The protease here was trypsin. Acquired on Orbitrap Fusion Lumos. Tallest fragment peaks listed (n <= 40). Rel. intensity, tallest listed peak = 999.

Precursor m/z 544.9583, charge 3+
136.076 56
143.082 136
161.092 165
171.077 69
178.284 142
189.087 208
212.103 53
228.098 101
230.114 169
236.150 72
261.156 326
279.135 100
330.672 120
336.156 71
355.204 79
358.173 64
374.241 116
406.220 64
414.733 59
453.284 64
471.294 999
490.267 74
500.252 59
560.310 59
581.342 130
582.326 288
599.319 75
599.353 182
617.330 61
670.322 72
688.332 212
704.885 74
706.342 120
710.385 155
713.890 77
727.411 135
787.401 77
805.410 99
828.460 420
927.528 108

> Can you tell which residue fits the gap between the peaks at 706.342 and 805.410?
The separation is 99.068, consistent with valine (V) at residue mass 99.068.

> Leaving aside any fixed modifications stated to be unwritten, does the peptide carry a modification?
Negative.

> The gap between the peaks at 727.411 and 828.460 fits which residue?
A difference of 101.049 is observed; it matches threonine (T), residue mass 101.048.

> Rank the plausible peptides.
1. STGPYSLVTQQPLGGK (prob. 0.99)

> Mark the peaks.
  136.076 immonium Y
  161.092 a2
  171.077 b2-H2O
  189.087 b2
  212.103 TQ-H2O internal
  228.098 b3-H2O
  230.114 TQ internal
  236.150 y5(2+)
  261.156 y3
  358.173 TQQ internal
  374.241 y4
  406.220 y8-NH3(2+)
  414.733 y8(2+)
  471.294 y5
  560.310 PYSLV internal
  582.326 y6-NH3
  599.353 y6
  688.332 b7-H2O
  706.342 b7
  710.385 y7-NH3
  713.890 y14-H2O(2+)
  727.411 y7
  787.401 b8-H2O
  805.410 b8
  828.460 y8
  927.528 y9

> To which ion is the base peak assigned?
mz=471.294; ion=y5; description=the last 5 residues (PLGGK), charge 1+

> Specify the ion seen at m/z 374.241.
Peak m/z 374.241 -> y4: the last 4 residues (LGGK), charge 1+.

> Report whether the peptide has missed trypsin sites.
No missed sites.

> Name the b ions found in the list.
b2, b7 and b8.